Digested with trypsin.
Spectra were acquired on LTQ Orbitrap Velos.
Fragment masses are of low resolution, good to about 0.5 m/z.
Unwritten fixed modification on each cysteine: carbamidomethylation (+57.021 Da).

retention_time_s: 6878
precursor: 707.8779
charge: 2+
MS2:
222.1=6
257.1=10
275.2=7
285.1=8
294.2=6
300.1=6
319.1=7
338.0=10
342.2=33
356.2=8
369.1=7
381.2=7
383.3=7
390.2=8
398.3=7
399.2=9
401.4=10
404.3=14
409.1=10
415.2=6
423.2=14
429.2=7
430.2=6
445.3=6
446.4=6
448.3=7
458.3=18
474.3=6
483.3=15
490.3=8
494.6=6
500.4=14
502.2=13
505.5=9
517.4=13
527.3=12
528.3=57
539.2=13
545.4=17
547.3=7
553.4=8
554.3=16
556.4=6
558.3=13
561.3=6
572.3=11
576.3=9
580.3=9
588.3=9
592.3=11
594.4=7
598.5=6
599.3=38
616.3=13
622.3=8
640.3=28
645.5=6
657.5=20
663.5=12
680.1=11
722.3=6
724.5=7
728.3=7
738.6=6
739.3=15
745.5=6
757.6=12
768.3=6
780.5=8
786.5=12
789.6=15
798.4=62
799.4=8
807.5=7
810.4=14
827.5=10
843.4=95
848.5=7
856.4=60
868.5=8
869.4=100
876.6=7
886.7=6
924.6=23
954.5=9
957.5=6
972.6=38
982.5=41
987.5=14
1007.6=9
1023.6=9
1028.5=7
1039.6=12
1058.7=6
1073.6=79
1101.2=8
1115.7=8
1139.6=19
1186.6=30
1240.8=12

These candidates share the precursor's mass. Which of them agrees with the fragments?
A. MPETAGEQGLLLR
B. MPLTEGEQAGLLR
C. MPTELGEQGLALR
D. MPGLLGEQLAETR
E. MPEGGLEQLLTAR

B: MPLTEGEQAGLLR. Matched b and y fragment ions: 4 for A, 13 for B, 7 for C, 4 for D and 4 for E.

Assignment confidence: high
Peaks accounted for: b3+ 342.2 | y3-H2O+ 383.3 | y3+ 401.4 | a4+ 415.2 | y4+ 458.3 | b5-H2O+ 554.3 | b5+ 572.3 | y6-NH3+ 640.3 | y6+ 657.5 | y7+ 786.5 | y8+ 843.4 | b8-H2O+ 868.5 | b8-NH3+ 869.4 | y9-H2O+ 954.5 | b9+ 957.5 | y9+ 972.6 | y10+ 1073.6 | y11+ 1186.6 | b12+ 1240.8